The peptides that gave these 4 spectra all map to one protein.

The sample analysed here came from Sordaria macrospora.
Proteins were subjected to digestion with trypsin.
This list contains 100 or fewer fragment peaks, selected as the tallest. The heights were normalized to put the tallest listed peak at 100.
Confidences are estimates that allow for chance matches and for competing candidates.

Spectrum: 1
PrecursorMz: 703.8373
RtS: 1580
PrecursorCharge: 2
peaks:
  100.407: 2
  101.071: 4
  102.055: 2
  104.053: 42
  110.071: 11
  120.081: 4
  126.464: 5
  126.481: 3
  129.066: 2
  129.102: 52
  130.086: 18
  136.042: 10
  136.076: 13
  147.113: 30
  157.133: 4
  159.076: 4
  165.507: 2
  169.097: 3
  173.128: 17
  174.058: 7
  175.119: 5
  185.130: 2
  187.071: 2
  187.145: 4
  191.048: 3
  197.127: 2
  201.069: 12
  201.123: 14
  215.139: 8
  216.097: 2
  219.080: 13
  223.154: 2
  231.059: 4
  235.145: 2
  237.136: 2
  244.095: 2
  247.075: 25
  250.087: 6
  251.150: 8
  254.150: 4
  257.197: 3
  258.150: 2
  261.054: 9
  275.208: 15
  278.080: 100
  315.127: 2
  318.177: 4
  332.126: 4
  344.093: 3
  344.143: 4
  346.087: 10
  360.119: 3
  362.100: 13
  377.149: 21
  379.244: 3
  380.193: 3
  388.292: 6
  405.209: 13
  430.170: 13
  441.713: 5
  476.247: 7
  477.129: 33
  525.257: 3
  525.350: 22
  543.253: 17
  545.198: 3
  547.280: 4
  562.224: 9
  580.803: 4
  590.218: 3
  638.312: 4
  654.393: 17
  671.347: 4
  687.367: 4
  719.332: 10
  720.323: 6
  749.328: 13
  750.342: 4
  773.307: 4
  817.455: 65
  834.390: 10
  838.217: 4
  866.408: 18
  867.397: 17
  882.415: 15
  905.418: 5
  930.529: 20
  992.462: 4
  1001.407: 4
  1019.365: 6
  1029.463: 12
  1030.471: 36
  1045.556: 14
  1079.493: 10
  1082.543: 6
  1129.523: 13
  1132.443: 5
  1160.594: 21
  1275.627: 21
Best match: MDDDIYEHLKK
Confidence: 99%
Peak annotations:
147.11,y1
275.21,y2
388.29,y3
525.35,y4
654.39,y5
817.46,y6
930.53,y7
1045.56,y8
1160.59,y9
580.80,y9++
1275.63,y10
638.31,y10++
247.08,b2
362.10,b3
477.13,b4
590.22,b5
1019.37,b8
129.10,y1-H2O
130.09,y1-NH3
257.20,y2-H2O
344.09,b3-H2O
219.08,a2
344.14,int(DDI)
346.09,int(DDD)
379.24,int(HLK)
380.19,int(EHL)
430.17,int(YEH)
543.25,int(IYEH)
102.06,immonium E
104.05,immonium M
110.07,immonium H
136.08,immonium Y

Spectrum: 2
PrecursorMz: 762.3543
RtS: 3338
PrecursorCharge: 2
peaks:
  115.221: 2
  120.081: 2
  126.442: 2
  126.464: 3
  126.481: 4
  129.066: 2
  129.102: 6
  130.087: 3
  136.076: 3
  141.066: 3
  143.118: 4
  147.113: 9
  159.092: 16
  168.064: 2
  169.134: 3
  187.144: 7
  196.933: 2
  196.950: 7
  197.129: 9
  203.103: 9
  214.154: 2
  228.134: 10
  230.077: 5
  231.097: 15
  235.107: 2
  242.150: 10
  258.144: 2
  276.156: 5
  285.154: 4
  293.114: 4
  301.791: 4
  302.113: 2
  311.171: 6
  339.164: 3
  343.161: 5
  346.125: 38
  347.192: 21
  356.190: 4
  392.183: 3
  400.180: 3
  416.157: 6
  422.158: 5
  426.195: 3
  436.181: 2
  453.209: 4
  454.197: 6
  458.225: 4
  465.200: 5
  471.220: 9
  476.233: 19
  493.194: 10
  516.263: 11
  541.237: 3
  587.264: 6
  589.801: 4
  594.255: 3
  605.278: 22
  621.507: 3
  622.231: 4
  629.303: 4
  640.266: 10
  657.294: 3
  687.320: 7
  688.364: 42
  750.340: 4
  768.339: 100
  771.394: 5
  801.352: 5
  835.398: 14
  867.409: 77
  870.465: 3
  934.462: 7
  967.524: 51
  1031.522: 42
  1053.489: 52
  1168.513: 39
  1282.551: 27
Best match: AGLNDWVYEEAEK
Confidence: 99%
Peak annotations:
147.11,y1
276.16,y2
347.19,y3
476.23,y4
605.28,y5
768.34,y6
867.41,y7
1053.49,y8
1168.51,y9
1282.55,y10
129.07,b2
242.15,b3
356.19,b4
471.22,b5
657.29,b6
129.10,y1-H2O
130.09,y1-NH3
258.14,y2-H2O
458.23,y4-H2O
587.26,y5-H2O
750.34,y6-H2O
339.16,b4-NH3
453.21,b5-H2O
454.20,b5-NH3
640.27,b6-NH3
214.15,a3
629.30,a6
228.13,int(LN)
230.08,int(ND)
285.15,int(GLN)
293.11,int(YE)
302.11,int(DW)
343.16,int(LND)
392.18,int(VYE)
400.18,int(GLND)
416.16,int(NDW)
422.16,int(YEE)
136.08,immonium Y
159.09,immonium W
Probable co-eluting peptide: TEDFPVM(ox)PVETSR/2 at m/z 762.36, with b2 231.10, b3 346.13, b4 493.19, y6 688.36, y7 835.40, y8 934.46, y9 1031.52

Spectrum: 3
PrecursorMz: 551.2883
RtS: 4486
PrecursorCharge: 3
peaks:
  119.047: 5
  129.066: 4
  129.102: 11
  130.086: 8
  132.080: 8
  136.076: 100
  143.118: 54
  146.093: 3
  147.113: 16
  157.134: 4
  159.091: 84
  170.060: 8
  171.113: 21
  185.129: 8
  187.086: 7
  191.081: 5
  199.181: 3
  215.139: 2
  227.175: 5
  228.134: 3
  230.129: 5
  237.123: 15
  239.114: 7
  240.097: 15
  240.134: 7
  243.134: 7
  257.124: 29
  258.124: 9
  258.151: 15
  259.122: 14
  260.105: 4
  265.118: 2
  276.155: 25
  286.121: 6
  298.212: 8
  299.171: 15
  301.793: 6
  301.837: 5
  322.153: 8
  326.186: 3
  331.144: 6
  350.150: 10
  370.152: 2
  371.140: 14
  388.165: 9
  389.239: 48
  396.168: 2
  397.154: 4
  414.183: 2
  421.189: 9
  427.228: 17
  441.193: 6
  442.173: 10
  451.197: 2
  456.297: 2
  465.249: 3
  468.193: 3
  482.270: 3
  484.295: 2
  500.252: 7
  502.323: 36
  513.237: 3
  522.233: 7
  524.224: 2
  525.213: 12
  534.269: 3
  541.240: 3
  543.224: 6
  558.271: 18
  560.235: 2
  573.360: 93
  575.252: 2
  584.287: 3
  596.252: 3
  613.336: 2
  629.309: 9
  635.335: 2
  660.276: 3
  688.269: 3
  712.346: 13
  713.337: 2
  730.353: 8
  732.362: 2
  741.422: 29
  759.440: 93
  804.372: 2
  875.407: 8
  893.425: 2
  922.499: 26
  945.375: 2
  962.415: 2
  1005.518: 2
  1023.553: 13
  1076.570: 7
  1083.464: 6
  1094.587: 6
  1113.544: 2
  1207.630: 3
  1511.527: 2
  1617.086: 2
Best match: AVQQMATYWAILEK
Confidence: 99%
Peak annotations:
147.11,y1
276.16,y2
389.24,y3
502.32,y4
573.36,y5
759.44,y6
922.50,y7
1023.55,y8
1094.59,y9
171.11,b2
299.17,b3
427.23,b4
558.27,b5
629.31,b6
730.35,b7
893.43,b8
129.10,y1-H2O
130.09,y1-NH3
741.42,y6-H2O
1076.57,y9-H2O
1207.63,y10-H2O
732.36,y12-H2O++
541.24,b5-NH3
712.35,b7-H2O
713.34,b7-NH3
875.41,b8-H2O
143.12,a2
157.13,int(AI-CO)
185.13,int(AI)
199.18,int(IL-CO)
215.14,int(LE-CO)
227.18,int(IL)
228.13,int(VQ)
230.13,int(WA-CO)
237.12,int(TY-CO)
243.13,int(LE)
257.12,int(QQ)
258.12,int(WA)
260.11,int(QM)
265.12,int(TY)
298.21,int(AIL)
322.15,int(YW-CO)
331.14,int(QMA)
350.15,int(YW)
388.17,int(QQM)
421.19,int(YWA)
451.20,int(TYW)
484.30,int(WAIL)
522.23,int(ATYW)
534.27,int(YWAI)
136.08,immonium Y
159.09,immonium W

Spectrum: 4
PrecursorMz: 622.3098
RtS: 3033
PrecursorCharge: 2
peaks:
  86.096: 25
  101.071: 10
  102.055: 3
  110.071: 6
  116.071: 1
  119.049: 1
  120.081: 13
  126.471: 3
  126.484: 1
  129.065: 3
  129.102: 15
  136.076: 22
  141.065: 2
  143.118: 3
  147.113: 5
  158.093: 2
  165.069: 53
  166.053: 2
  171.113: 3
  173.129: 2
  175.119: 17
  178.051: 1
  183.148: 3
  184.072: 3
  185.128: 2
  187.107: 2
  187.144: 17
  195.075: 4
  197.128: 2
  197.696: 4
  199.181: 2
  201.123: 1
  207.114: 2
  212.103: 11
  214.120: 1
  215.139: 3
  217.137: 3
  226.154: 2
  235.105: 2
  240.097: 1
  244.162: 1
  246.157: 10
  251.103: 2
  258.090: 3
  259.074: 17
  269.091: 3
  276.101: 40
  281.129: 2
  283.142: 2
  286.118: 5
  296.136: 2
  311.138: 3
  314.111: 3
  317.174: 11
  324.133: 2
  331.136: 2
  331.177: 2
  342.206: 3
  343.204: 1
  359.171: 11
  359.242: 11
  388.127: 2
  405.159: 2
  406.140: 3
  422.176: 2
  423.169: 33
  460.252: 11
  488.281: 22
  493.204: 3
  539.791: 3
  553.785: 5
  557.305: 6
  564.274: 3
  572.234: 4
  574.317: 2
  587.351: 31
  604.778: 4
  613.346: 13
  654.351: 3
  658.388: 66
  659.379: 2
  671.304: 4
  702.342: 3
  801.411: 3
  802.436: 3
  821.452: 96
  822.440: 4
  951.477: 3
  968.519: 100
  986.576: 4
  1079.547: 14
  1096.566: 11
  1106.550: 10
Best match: M(ox)QFYAVEIAR
Confidence: 99%
Peak annotations:
175.12,y1
246.16,y2
359.24,y3
488.28,y4
587.35,y5
658.39,y6
821.45,y7
968.52,y8
276.10,b2
423.17,b3
158.09,y1-NH3
1079.55,y9-NH3
539.79,y9-H2O++
212.10,b2-CH4SO
258.09,b2-H2O
259.07,b2-NH3
359.17,b3-CH4SO
405.16,b3-H2O
406.14,b3-NH3
143.12,int(AV-CO)
171.11,int(AV)
185.13,int(IA)
207.11,int(YA-CO)
235.11,int(YA)
283.14,int(FY-CO)
311.14,int(FY)
86.10,immonium L/I
101.07,immonium Q
102.06,immonium E
120.08,immonium F
136.08,immonium Y

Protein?
Protein PBDC1 homolog (SMACR_08614, A0A8S8ZHK7).

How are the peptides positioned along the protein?
AVQQMATYWAILEK (30-43), MDDDIYEHLKK (54-64), MQFYAVEIAR (128-137), AGLNDWVYEEAEK (140-152).

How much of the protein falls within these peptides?
The peptides include 48 of the 162 residues of the protein (30%).